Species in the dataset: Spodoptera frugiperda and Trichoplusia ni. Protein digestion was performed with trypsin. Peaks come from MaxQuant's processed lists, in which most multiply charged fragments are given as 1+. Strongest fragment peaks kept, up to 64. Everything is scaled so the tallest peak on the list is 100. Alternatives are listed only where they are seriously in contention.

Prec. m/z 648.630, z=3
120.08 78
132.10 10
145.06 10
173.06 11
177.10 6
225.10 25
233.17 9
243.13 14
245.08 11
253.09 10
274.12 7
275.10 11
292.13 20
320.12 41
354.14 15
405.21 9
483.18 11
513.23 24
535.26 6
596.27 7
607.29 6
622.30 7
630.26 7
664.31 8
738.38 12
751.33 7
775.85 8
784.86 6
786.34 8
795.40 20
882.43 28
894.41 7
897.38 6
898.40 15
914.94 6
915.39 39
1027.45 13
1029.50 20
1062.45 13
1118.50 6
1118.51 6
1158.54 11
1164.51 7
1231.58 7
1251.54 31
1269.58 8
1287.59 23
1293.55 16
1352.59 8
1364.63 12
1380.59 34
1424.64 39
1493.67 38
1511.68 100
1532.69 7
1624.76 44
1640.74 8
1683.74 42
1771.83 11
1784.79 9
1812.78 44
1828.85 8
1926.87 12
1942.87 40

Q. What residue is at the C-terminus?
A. Leucine or isoleucine, L/I.

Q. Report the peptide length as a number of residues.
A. Length: 17 residues.

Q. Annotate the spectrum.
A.
| m/z | ion |
|---|---|
| 132.10 | y1 +L |
| 513.23 | y4 +HDE |
| 738.38 | y6 +PK |
| 795.40 | y7 +G |
| 882.43 | y8 +S |
| 1029.50 | y9 +F |
| 1158.54 | y10 +E |
| 1287.59 | y11 +E |
| 1424.64 | y12 +H |
| 1511.68 | y13 +S |
| 1624.76 | y14 +I |
| 1771.83 | y15 +F |
| 1828.85 | y16 +G |
| 914.94 | y16++ |
| 173.06 | b2 +N[+0.9840]G |
| 320.12 | b3 +F |
| 786.34 | b7 |
| 915.39 | b8 +E |
| 1062.45 | b9 +F |
| 784.86 | b14++ |
| 1683.74 | b15 +D |
| 1812.78 | b16 +E |
| 243.13 | y2-H2O |
| 1269.58 | y11-H2O |
| 1493.67 | y13-H2O |
| 897.38 | b8-H2O |
| 775.85 | b14-H2O++ |
| 145.06 | a2 |
| 292.13 | a3 |
| 1784.79 | a16 |
| 225.10 | int SH |
| 245.08 | int DE |
| 253.09 | int HD |
| 354.14 | int SHE |
| 405.21 | int GFIS |
| 483.18 | int SHEE |
| 120.08 | F immonium |

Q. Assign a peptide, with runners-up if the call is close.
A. {"N[+0.9840]GFISHEEFSGPKHDEL": "98%"}

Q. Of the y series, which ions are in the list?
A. y1, y4, y6, y7, y8, y9, y10, y11, y12, y13, y14, y15 and y16.

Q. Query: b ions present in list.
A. b2, b3, b7, b8, b9, b14, b15 and b16.

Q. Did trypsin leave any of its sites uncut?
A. 1 in total, after K13.

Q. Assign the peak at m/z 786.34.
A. Ion b7 is the peak at m/z 786.34: the first 7 residues (NGFISHE), charge 1+.